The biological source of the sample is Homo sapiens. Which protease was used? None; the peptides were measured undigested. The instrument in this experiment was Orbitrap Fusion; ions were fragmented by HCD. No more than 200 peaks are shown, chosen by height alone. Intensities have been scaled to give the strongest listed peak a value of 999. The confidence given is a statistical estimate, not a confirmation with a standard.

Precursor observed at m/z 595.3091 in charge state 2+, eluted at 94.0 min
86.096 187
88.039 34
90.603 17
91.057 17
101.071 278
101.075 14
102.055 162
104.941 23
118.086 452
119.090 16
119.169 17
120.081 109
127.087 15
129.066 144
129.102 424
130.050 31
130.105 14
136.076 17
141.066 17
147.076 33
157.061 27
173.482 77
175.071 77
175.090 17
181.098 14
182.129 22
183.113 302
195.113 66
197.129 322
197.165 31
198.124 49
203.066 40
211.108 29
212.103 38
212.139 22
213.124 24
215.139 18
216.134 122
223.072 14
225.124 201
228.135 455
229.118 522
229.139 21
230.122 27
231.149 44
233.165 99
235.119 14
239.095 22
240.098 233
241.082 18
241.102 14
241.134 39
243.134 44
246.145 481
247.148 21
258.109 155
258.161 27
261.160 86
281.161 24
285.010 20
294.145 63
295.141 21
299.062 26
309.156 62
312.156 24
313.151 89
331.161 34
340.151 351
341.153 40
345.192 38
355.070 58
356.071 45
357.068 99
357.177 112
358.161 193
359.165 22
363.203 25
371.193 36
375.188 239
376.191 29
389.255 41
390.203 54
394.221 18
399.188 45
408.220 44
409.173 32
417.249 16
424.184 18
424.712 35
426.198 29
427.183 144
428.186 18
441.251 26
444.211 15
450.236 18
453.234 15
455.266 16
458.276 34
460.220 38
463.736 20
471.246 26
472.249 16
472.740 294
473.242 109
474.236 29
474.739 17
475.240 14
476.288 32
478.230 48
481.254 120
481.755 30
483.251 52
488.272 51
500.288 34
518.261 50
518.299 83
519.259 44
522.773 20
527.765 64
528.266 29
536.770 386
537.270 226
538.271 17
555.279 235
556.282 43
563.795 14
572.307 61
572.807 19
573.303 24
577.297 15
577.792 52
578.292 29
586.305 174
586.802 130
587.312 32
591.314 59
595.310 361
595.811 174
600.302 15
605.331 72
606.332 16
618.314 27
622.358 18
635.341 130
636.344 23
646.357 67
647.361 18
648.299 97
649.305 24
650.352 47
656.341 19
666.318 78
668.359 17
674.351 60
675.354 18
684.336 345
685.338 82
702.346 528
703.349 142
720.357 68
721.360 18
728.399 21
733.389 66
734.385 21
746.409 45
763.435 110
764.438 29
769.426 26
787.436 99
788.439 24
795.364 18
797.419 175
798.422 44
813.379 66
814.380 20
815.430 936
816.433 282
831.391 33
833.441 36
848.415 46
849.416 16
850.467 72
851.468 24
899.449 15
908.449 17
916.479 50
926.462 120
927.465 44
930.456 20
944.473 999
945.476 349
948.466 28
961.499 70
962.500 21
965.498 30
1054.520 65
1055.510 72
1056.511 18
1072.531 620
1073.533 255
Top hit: [-17.0265]-QLDSKFLEQV, secure
PTMs: cyclisation to pyroglutamate on the N-terminus
Calculated monoisotopic mass: 1188.6027 Da
Precursor error: +0.8 ppm
Intensity explained: 78%
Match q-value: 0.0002
Protein: Signal transducer and activator of transcription 1-alpha/beta (STAT1, P42224)
Location: 9-18
Assignments: 944.473 is b8 | 815.430 is b7 | 1072.531 is b9 | 702.346 is b6 | 229.118 is y2-NH3 | 246.145 is y2 | 228.135 is y2-H2O | 118.086 is y1 | 536.770 is b9++ | 595.310 is precursor++ | 340.151 is b3 | 945.476 is b8 isotope | 684.336 is b6-H2O | 197.129 is a2 | 472.740 is b8++ | 816.433 is b7 isotope | 101.071 is immonium Q | 1073.533 is b9 isotope | 375.188 is y3 | 555.279 is b5 | 240.098 is int EQ-H2O | 537.270 is b9++ isotope | 225.124 is b2 | 358.161 is y3-NH3 | 86.096 is immonium L/I | 797.419 is b7-H2O | 586.305 is precursor-H2O++ | 595.811 is precursor++ isotope | 102.055 is immonium E | 258.109 is int EQ | 427.183 is b4 | 703.349 is b6 isotope | 586.802 is precursor-H2O++ isotope | 635.341 is y5 | 216.134 is int SK | 926.462 is b8-H2O | 357.177 is y3-H2O | 763.435 is y6 | 120.081 is immonium F | 473.242 is b8++ isotope | 787.436 is a7 | 233.165 is int FL-CO | 313.151 is int DSK-H2O | 261.160 is int FL | 518.299 is int KFLE | 685.338 is b6-H2O isotope | 175.071 is int DS-CO | 850.467 is y7 | 1055.510 is b9-NH3 | 1054.520 is b9-H2O | 527.765 is b9-H2O++ | 674.351 is a6 | 390.203 is int FLE | 483.251 is y8++ | 488.272 is y4 | 518.261 is int FLEQ | 916.479 is a8 | 198.124 is int SK-H2O | 478.230 is int DSKF | 399.188 is a4 | 746.409 is y6-NH3 | 408.220 is b7++ | 927.465 is b8-H2O isotope | 798.422 is b7-H2O isotope | 243.134 is int LE | 556.282 is b5 isotope | 389.255 is int KFL | 203.066 is int DS | 341.153 is b3 isotope | 345.192 is int SKF-H2O | 833.441 is y7-NH3 | 371.193 is int LEQ | 88.039 is immonium D | 331.161 is int DSK | 409.173 is b4-H2O | 476.288 is int SKFL | 965.498 is y8 | 528.266 is b9-H2O++ isotope | 376.191 is y3 isotope | 764.438 is y6 isotope | 948.466 is y8-NH3 | 618.314 is y5-NH3 | 230.122 is y2-NH3 isotope | 471.246 is y4-NH3 | 363.203 is int SKF | 788.439 is a7 isotope | 312.156 is a3 | 851.468 is y7 isotope | 636.344 is y5 isotope | 359.165 is y3-NH3 isotope | 247.148 is y2 isotope | 229.139 is y2-H2O isotope | 463.736 is b8-H2O++ | 215.139 is int LE-CO | 675.354 is a6 isotope | 428.186 is b4 isotope | 1056.511 is b9-NH3 isotope | 119.090 is y1 isotope | 472.249 is y4-NH3 isotope | 241.102 is int EQ-H2O isotope